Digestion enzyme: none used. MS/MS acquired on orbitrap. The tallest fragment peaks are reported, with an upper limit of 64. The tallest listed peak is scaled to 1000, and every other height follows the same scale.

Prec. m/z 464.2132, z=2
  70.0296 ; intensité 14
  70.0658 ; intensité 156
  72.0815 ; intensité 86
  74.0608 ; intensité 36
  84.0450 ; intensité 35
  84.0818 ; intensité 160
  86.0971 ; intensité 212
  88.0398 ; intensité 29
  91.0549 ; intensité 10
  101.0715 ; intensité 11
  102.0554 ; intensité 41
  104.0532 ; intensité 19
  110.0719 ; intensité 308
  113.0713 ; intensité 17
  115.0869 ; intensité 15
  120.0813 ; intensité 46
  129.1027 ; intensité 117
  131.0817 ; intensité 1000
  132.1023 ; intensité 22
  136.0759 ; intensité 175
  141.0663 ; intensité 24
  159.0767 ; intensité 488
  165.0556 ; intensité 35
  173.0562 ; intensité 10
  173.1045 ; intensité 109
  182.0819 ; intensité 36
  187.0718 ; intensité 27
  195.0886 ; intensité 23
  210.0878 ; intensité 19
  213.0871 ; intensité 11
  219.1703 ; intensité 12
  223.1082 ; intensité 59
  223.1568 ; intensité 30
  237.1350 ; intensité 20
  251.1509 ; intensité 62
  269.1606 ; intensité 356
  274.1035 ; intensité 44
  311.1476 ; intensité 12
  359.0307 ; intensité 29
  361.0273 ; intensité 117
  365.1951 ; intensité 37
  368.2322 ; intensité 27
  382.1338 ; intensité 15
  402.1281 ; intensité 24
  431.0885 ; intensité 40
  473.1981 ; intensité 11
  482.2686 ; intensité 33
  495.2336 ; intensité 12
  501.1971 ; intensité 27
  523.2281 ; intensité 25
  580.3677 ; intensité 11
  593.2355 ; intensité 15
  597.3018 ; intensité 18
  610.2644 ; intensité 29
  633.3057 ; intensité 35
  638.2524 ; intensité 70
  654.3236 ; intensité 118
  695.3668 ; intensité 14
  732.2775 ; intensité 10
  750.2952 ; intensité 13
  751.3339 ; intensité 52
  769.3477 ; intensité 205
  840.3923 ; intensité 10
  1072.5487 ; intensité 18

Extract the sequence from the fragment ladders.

Taking the precursor at m/z 464.2132 with its charge of 2+, we get a neutral mass of 926.412 Da.

y series from the C-terminal end, starting value H2O + H+ (19.018):
y1 132.1023: +113.0845 = L/I
y2 269.1606: +137.0583 = H
y3 368.2322: +99.0716 = V
y4 482.2686: +114.0364 = N
y5 597.3018: +115.0332 = D
y6 654.3236: +57.0218 = G
y7 769.3477: +115.0241 = D
y8 840.3923: +71.0446 = A
The last y ion falls 87.03 short of MH+, which corresponds to S

b ions in order from the N-terminus, measured from a proton (1.007):
b2 159.0767: +158.0694 = a gap that fits A + S, or G + T (order open)
b3 274.1035: +115.0268 = D

The assignment is SADGDNVHL, and calculation gives its mass as 926.409 Da. These steps cannot tell L from I.

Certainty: very high, 99%
Interpreted peaks:
72.0815 imm. V
86.0971 imm. L/I
88.0398 imm. D
110.0719 imm. H
131.0817 a2
132.1023 y1
141.0663 b2-H2O
159.0767 b2
173.0562 internal DG
187.0718 internal AD
237.1350 internal VH
251.1509 y2-H2O
269.1606 y2
274.1035 b3
368.2322 y3
402.1281 internal DGDN
482.2686 y4
597.3018 y5
654.3236 y6
751.3339 y7-H2O
769.3477 y7
840.3923 y8